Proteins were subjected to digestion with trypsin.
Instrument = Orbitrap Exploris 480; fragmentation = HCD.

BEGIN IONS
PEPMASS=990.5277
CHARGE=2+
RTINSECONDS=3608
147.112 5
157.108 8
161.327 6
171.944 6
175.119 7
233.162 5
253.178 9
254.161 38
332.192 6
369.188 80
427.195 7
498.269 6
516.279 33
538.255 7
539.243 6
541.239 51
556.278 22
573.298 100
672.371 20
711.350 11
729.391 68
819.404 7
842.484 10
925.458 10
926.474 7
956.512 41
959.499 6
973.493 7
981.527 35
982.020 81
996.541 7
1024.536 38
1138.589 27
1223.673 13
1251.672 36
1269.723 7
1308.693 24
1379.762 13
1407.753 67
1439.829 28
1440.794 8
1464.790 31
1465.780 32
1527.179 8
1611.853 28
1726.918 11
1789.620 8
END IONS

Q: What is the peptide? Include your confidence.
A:
* RPDGDGITLVNIGVGPSNAK: 0.99

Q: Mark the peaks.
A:
147.11 → y1
254.16 → b2
332.19 → y3
369.19 → b3
498.27 → y5-H2O
516.28 → y5
541.24 → b5
556.28 → y6-NH3
573.30 → y6
672.37 → y7
711.35 → b7
729.39 → y8
842.48 → y9
925.46 → b9
956.51 → y10
981.53 → precursor-H2O++
982.02 → precursor-NH3++
1024.54 → b10
1138.59 → b11
1223.67 → a12
1251.67 → b12
1269.72 → y13
1308.69 → b13
1379.76 → a14
1407.75 → b14
1439.83 → y15
1464.79 → b15
1611.85 → y17
1726.92 → y18

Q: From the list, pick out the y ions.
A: y1, y3, y5, y6, y7, y8, y9, y10, y13, y15, y17 and y18.